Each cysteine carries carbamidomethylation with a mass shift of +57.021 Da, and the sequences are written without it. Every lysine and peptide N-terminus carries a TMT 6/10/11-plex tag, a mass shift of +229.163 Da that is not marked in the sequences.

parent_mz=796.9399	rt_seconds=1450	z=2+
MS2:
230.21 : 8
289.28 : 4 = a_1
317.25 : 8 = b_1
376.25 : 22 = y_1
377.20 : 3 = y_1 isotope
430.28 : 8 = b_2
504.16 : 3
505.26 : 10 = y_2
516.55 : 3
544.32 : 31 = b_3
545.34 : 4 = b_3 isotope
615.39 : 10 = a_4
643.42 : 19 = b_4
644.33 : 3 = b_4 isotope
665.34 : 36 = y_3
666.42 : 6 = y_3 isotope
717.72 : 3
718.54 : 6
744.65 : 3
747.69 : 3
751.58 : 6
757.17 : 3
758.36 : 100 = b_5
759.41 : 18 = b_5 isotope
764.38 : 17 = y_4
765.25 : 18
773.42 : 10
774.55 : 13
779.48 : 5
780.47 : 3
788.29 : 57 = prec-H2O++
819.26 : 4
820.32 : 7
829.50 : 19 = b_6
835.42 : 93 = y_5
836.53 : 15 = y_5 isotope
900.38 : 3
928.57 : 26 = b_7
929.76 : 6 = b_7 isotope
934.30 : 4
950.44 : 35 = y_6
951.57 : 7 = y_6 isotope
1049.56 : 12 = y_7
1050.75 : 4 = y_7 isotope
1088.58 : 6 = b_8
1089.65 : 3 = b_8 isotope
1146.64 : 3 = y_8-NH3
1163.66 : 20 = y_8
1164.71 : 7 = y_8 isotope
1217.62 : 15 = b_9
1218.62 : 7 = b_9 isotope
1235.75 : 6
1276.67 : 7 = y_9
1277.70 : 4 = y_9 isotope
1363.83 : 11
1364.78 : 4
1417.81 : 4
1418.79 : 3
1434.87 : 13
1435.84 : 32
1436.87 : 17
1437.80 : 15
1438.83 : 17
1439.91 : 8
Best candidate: SLNVDAVCEK
Conf.: confident
Modified residues: only the fixed ones; Share of listed intensity explained: 73%; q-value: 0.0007; Species: Homo sapiens; Measured neutral mass: 1591.865 Da; Cleavage: one end was not made by the enzyme; Order not fixed by the main ion series: none

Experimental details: Organism(s): Homo sapiens. Experimental condition: material: cells (streptavidin-enriched proximity-labeled proteins); genotype: doxycycline-inducible AT1R-APEX overexpression; extract: biotin-streptavidin enrichment; method: TMT multiplexed labeling, Orbitrap. Protease for the digest: trypsin. Which fragmentation method? CID. Expect fragment mass errors of up to 0.5 m/z.